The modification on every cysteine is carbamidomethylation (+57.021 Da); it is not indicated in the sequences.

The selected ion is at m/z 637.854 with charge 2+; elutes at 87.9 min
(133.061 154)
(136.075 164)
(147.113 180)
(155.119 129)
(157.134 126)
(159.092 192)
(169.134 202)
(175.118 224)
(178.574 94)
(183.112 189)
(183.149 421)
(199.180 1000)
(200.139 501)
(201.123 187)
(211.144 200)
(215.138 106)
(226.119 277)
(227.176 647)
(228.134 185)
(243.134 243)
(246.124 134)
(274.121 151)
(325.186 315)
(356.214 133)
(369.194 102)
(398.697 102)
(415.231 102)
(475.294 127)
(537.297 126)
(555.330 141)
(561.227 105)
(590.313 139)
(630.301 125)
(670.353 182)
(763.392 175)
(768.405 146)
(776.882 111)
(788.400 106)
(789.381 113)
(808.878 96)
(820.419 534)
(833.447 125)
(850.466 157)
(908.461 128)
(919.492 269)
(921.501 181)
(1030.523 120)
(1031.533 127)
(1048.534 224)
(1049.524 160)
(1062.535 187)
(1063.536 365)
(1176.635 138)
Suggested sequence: LLEVGPENYLK 99%
PTMs: none
Chemical formula: C59H95N13O18
Share of listed intensity explained: 34%
Cleavages seen: 6 of 10
From protein: NADH-quinone oxidoreductase subunit F (nuoF, Q1LPV8)
Residues: 226-236
Order not shown by the fragments: P6-E7, N8-L10
Fragment annotation:
a2: 199.18
b2: 227.18
y7: 820.42
y8: 919.49
y9: 1048.53
y1: 147.11
y6: 763.39
imm Y: 136.08
b3: 356.21
y9-H2O iso1: 1031.53
y4: 537.30
y9-H2O: 1030.52

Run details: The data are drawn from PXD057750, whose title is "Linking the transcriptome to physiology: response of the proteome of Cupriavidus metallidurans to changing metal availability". The sample is from Cupriavidus metallidurans CH34. Conditions of this sample: medium: Tris-buffered mineral salt medium with sodium gluconate. enzyme=trypsin. Measured on Orbitrap Exploris 480 (HCD).